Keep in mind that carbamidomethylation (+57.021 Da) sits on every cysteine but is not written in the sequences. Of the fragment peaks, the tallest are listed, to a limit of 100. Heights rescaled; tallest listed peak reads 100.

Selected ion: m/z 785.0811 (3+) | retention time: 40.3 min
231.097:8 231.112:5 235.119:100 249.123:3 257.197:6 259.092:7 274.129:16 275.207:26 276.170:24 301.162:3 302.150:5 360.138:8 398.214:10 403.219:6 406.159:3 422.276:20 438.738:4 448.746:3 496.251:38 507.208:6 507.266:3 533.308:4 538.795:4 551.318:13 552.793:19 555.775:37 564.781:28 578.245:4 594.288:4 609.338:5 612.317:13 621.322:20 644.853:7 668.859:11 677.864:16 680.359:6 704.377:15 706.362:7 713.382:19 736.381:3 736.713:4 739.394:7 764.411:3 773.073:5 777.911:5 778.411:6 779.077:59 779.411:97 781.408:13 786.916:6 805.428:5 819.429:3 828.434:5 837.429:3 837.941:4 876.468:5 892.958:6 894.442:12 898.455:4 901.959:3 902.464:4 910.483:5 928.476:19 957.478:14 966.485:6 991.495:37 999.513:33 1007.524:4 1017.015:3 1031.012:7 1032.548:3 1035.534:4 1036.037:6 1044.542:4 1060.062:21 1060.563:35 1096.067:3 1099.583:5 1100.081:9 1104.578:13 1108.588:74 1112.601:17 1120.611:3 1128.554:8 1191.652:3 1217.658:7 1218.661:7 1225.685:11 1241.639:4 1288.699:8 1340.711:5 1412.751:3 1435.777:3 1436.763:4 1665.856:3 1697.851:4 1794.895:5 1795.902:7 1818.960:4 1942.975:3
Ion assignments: 231.097 (internal-TE), 231.112 (internal-FT-H2O), 235.119 (b2), 249.123 (internal-FT), 257.197 (y2-H2O), 259.092 (internal-EE), 274.129 (b3-H2O), 275.207 (y2), 276.170 (internal-FK), 301.162 (internal-GSR), 360.138 (internal-TEE), 398.214 (internal-PGSR), 406.159 (internal-EEF), 422.276 (y3), 507.208 (internal-FTEE), 507.266 (b10²⁺), 533.308 (y4-H2O), 551.318 (y4), 555.775 (b11-H2O²⁺), 564.781 (b11²⁺), 594.288 (internal-PPNVAD), 612.317 (b12-H2O²⁺), 621.322 (b12²⁺), 668.859 (b13-H2O²⁺), 677.864 (b13²⁺), 680.359 (y5), 704.377 (b14-H2O²⁺), 713.382 (b14²⁺), 739.394 (y20³⁺), 777.911 (b15-H2O²⁺), 778.411 (b15-NH3²⁺), 779.077 (precursor-H2O³⁺), 779.411 (precursor-NH3³⁺), 781.408 (y6), 786.916 (b15²⁺), 828.434 (b16-H2O²⁺), 892.958 (b17-H2O²⁺), 901.959 (b17²⁺), 902.464 (b17²⁺ M+1), 928.476 (y7), 957.478 (b18-H2O²⁺), 966.485 (b18²⁺), 999.513 (y8), 1031.012 (b19-H2O²⁺), 1060.062 (y19²⁺), 1060.563 (y19²⁺ M+1), 1099.583 (y20-H2O²⁺), 1100.081 (y20-NH3²⁺), 1108.588 (y20²⁺), 1112.601 (y9), 1128.554 (b11), 1225.685 (y10), 1241.639 (b12), 1340.711 (y11), 1818.960 (y16)
Candidate sequences:
1. HPGSRPPNVADIIAFTEEFKK (confidence 99%)
Calculated mass: 2352.2226 Da; Matched intensity: 76%; Bond coverage: 13 of 20; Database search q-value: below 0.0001; Measured neutral mass: 2352.221 Da

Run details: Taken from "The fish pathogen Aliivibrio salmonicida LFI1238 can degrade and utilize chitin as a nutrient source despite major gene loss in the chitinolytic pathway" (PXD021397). Sample species: Aliivibrio salmonicida LFI1238. The study tests whether the fish pathogen Aliivibrio salmonicida LFI1238 can degrade and use chitin despite gene decay in its chitinolytic pathway. Proteomics was done on cultures grown on beta-chitin as the sole carbon source, split into supernatant, cell pellet and substrate-bound fractions, to detect the chitinase and lytic polysaccharide monooxygenases. Sample details: strain: LFI1238; medium: minimal medium with 1% beta-chitin as sole carbon source; time: mid-exponential phase. Proteins were subjected to digestion with trypsin. MS instrument: Q Exactive | fragmentation: HCD.